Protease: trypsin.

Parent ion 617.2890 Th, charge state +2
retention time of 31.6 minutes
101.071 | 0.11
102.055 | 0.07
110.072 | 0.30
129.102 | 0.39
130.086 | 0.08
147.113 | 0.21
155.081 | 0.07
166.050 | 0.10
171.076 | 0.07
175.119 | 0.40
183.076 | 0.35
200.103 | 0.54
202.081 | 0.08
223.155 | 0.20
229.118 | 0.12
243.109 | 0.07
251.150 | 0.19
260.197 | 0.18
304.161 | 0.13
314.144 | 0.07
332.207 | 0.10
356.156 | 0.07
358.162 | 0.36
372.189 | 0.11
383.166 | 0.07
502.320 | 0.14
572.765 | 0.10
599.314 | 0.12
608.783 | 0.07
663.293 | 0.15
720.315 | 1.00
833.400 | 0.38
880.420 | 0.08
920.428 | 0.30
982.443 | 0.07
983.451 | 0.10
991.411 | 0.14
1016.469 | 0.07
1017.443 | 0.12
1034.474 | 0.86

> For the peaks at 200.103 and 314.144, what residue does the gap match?
The spacing comes out at 114.041. That corresponds to asparagine (N), residue mass 114.043.

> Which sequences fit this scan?
AQNSLGTEEER (confidence 0.99)

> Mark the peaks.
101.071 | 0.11 immonium Q
102.055 | 0.07 immonium E
110.072 | 0.30 ?
129.102 | 0.39 ?
130.086 | 0.08 ?
147.113 | 0.21 ?
155.081 | 0.07 ?
166.050 | 0.10 ?
171.076 | 0.07 ?
175.119 | 0.40 y1
183.076 | 0.35 b2-NH3
200.103 | 0.54 b2
202.081 | 0.08 int. NS
223.155 | 0.20 ?
229.118 | 0.12 ?
243.109 | 0.07 int. QN
251.150 | 0.19 ?
260.197 | 0.18 ?
304.161 | 0.13 y2
314.144 | 0.07 b3
332.207 | 0.10 ?
356.156 | 0.07 ?
358.162 | 0.36 ?
372.189 | 0.11 int. NSLG
383.166 | 0.07 b4-H2O
502.320 | 0.14 ?
572.765 | 0.10 y10-H2O 2+
599.314 | 0.12 ?
608.783 | 0.07 ?
663.293 | 0.15 y5
720.315 | 1.00 y6
833.400 | 0.38 y7
880.420 | 0.08 ?
920.428 | 0.30 y8
982.443 | 0.07 ?
983.451 | 0.10 ?
991.411 | 0.14 ?
1016.469 | 0.07 y9-H2O
1017.443 | 0.12 y9-NH3
1034.474 | 0.86 y9

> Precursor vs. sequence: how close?
The calculated m/z is 617.2889, so the error is +0.1 ppm.

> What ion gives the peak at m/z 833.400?
The peak at m/z 833.400 is assigned to y7, which represents the last 7 residues (LGTEEER), charge 1+.